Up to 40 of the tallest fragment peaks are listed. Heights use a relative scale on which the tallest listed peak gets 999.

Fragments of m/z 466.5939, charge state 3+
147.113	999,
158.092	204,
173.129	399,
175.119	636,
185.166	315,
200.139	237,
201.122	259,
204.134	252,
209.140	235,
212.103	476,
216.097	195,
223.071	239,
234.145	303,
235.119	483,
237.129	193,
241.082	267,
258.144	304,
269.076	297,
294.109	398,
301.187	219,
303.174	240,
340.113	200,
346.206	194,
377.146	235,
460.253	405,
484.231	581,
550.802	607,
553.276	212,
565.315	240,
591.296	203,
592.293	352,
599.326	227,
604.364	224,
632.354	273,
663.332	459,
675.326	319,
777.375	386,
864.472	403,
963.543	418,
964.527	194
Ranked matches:
#1 ISPHVNK[Carbamidomethyl]VYGAR	moderate, 75%
#2 none of these	very weak, 25%
Precursor neutral mass: 1396.760 Da
Peak assignments: 175.119 -> y1; 303.174 -> y3; 565.315 -> y5; 864.472 -> y7; 963.543 -> y8; 550.802 -> y9++; 599.326 -> y10++; 201.122 -> b2; 158.092 -> y1-NH3; 173.129 -> a2

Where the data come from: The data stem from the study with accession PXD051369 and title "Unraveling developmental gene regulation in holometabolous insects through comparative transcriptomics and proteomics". Taxonomy: Bombyx mori. Experimental condition: material: whole animal; time: egg, freshly laid (white); stage: egg. Protease used: trypsin. Recorded with HCD fragmentation (instrument: Orbitrap Exploris 480).